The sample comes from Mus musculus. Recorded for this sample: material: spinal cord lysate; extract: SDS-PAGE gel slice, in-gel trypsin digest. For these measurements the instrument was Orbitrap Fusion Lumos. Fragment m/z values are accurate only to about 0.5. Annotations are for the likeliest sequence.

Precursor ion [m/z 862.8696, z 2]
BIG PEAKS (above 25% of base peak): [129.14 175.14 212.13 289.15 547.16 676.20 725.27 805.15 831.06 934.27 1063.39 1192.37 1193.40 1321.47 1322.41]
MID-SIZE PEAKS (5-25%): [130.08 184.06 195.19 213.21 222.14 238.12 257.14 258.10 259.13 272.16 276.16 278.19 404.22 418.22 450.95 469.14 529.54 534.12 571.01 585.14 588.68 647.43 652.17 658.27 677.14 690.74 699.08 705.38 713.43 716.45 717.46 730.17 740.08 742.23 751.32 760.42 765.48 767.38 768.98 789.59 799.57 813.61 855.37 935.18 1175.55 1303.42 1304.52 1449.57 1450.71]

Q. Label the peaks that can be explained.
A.
* 175.14 = y1+
* 259.13 = b2-NH3+
* 272.16 = y2-NH3+
* 276.16 = b2+
* 289.15 = y2+
* 404.22 = b3+
* 418.22 = y3+
* 547.16 = y4+
* 658.27 = y5-H2O+
* 676.20 = y5+
* 677.14 = y5+ 13C
* 725.27 = y11++
* 789.59 = y12++
* 805.15 = y6+
* 934.27 = y7+
* 935.18 = y7+ 13C
* 1063.39 = y8+
* 1192.37 = y9+
* 1193.40 = y9+ 13C
* 1303.42 = y10-H2O+
* 1304.52 = y10-NH3+
* 1321.47 = y10+
* 1322.41 = y10+ 13C
* 1449.57 = y11+
* 1450.71 = y11+ 13C

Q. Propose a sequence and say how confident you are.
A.
1) M(ox)KKEEEEEEEENR: very strong

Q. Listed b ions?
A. b2 and b3.

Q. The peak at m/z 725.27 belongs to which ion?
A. m/z 725.27 = y11++; the last 11 residues (KEEEEEEEENR), charge 2+.

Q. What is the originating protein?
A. Protein FAM177A1 (Fam177a1, Q8BR63), residues 137 to 149.